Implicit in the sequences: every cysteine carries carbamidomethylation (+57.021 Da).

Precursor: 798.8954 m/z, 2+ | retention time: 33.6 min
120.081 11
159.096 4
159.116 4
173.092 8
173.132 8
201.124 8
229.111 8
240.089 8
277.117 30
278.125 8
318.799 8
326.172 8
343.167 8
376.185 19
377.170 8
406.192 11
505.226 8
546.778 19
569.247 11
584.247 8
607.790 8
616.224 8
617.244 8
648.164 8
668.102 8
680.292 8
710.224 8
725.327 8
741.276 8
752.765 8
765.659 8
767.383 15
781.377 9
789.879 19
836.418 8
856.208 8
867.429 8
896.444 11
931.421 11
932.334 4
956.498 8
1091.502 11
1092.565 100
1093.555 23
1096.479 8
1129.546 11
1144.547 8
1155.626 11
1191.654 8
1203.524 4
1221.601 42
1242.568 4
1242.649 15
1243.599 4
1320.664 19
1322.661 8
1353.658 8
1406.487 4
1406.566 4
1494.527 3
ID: FEVEPVEVVYSDGK
Conf.: almost certain
Close rivals: none
Modified residues: none
Precursor error: +2.7 ppm
Backbone bonds with an ion: 7 of 13
Stretches of unproven order: F1-E2, P5-V6, S11-K14
Assigned peaks: immonium F (120.081) | b2 (277.117) | VEP internal (326.172) | b3 (376.185) | y4 (406.192) | b4 (505.226) | y10++ (546.778) | y5 (569.247) | y7 (767.383) | parent-H2O++ (789.879) | y8 (896.444) | y10 (1092.565) | y11 (1221.601) | y12 (1320.664)

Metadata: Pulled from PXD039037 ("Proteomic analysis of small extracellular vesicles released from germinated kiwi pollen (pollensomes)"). Sample origin: Actinidia chinensis. The sample: material: extracellular vesicles from pollen; treatment: germinated pollen; medium: germination medium (10% sucrose, boric acid, calcium nitrate). Digest: trypsin. Mass spectrometer used: TripleTOF 6600.